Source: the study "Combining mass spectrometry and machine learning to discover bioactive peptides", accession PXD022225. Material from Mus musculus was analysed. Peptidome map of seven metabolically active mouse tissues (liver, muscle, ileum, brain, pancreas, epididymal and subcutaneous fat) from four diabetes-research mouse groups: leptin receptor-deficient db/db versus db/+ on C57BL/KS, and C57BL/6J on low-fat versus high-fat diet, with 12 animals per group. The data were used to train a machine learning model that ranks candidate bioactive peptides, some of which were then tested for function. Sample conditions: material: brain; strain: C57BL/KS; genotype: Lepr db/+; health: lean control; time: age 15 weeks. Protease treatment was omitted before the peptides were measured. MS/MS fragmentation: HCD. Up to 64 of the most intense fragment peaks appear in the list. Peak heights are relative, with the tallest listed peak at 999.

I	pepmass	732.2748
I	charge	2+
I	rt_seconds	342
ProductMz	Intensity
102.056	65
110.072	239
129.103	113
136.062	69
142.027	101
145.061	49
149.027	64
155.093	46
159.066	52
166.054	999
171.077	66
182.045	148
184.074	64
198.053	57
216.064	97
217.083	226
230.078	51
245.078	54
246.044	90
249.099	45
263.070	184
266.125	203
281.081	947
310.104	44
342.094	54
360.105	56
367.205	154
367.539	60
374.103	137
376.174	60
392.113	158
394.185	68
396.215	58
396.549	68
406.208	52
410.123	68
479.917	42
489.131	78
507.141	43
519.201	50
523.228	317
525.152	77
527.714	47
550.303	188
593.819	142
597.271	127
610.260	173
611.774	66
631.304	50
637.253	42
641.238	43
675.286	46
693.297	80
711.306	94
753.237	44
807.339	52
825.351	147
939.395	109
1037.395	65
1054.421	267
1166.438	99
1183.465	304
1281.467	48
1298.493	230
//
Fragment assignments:
y1	166.054
y2	281.081
y3	410.123
y4	525.152
y6	753.237
b2	266.125
b3	394.185
b4	523.228
b5	610.260
b6	711.306
b7	825.351
b8	939.395
b9	1054.421
b9^2	527.714
b10	1183.465
b11	1298.493
y2-64	217.083
y2-18	263.070
y3-18	392.113
y4-18	507.141
b2-17	249.099
b3-18	376.174
b6-18	693.297
b7-18	807.339
b9-17	1037.395
b9-17^2	519.201
b10-17	1166.438
b11-17	1281.467
b11-17^2	641.238
internal ND	230.078
internal DE	245.078
internal DED-18	342.094
internal DED	360.105
imm. E	102.056
imm. H	110.072
Match: HQQESTNNDEDM[Oxidation], very strong, 99%
Mods: oxidation on M12 | Monoisotopic mass: 1462.5267 Da | Mass error: +5.7 ppm | Protein match: Proenkephalin-A (Penk, P22005) | Protein positions: 172-183 | Observed mass: 1462.535 Da | Residues the ladder does not order: H1-Q2